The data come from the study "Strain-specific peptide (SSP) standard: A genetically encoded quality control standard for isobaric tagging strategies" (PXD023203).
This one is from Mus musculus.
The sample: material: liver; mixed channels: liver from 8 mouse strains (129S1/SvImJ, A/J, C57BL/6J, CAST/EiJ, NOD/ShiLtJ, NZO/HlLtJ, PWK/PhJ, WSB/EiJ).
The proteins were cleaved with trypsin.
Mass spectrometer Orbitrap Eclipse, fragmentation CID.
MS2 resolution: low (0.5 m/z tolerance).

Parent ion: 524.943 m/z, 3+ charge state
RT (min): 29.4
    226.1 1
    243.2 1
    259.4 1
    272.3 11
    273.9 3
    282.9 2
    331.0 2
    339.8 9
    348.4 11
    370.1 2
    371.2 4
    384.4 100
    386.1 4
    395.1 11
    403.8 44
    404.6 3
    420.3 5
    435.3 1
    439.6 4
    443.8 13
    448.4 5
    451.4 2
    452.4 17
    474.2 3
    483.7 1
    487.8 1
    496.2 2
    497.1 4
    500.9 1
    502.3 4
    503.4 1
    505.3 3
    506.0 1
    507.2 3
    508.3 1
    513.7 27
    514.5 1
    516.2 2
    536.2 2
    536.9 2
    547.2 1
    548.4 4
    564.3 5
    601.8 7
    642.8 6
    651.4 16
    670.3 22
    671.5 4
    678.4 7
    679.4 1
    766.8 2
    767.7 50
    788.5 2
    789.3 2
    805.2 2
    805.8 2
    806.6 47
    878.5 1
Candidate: (+304.21)-DSGNQPPAMVPR, 0.99
Modifications: a TMTpro tag on the N-terminus
Calculated monoisotopic mass: 1571.8051 Da
Explained intensity: 74%
Bonds covered: 9 of 11
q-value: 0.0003
Protein match: Glutathione S-transferase kappa 1 (Gstk1, Q9DCM2)
Protein positions: 50-61
Organism: Mus musculus
Observed mass: 1571.807 Da
Order not shown by the fragments: P7-A8, P11-R12
Peak labels:
272.3	y2
371.2	y3
502.3	y4
670.3	y6
767.7	y7
384.4	y7++
448.4	y8++
505.3	y9++
420.3	b1
507.2	b2
564.3	b3
678.4	b4
339.8	b4++
806.6	b5
403.8	b5++
452.4	b6++
601.8	b9++
651.4	b10++
788.5	b5-H2O
503.4	y4 M+1
508.3	b2 M+1
671.5	y6 M+1
679.4	b4 M+1